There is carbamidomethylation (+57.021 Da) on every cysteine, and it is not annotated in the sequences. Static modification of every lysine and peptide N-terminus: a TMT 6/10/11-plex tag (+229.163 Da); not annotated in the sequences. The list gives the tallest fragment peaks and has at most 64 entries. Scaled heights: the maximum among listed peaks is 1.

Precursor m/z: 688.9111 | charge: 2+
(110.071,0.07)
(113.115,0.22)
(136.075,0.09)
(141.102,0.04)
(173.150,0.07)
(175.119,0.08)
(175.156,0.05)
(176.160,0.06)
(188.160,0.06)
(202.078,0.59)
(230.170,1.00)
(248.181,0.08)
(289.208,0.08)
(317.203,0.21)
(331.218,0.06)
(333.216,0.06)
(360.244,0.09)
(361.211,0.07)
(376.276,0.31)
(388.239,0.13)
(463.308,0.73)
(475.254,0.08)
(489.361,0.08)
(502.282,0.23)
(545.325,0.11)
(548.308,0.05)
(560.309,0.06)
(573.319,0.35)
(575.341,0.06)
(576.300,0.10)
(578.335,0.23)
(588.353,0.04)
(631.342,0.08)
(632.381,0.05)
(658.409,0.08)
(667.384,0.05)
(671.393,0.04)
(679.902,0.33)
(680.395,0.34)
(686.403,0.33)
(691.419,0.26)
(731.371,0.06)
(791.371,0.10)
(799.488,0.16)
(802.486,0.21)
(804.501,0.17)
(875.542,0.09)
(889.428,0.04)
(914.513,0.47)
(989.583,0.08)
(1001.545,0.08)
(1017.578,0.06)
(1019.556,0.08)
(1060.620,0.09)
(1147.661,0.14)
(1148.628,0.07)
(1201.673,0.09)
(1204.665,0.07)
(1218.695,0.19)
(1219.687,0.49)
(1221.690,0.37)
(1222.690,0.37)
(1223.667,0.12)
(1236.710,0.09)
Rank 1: SANAIIDSK
Confidence: 0.50
Runners-up: SANALIDSK [0.50]
Mass alone cannot separate the I and L versions.
Measured neutral mass: 1375.808 Da
Matched peaks for the first candidate: y1 (376.28), y2 (463.31), y3 (578.34), y4 (691.42), y5 (804.50), y6 (875.54), y7 (989.58), y8 (1060.62), b1 (317.20), b2 (388.24), b3 (502.28), b4 (573.32), b5 (686.40), b6 (799.49), b7 (914.51), b8 (1001.55), a1 (289.21), a2 (360.24), a4 (545.33), a5 (658.41), p-H2O(2+) (679.90), p-NH3(2+) (680.40), cleaved tag (230.17)

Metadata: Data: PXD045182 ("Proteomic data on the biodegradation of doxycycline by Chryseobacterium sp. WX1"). Organism: Chryseobacterium sp. P567. Recorded for this sample: strain: WX1; material: cells; time: 24 h; medium: doxycycline degradation medium. enzyme=trypsin. MS2 spectra: HCD, acquired on Orbitrap Exploris 480.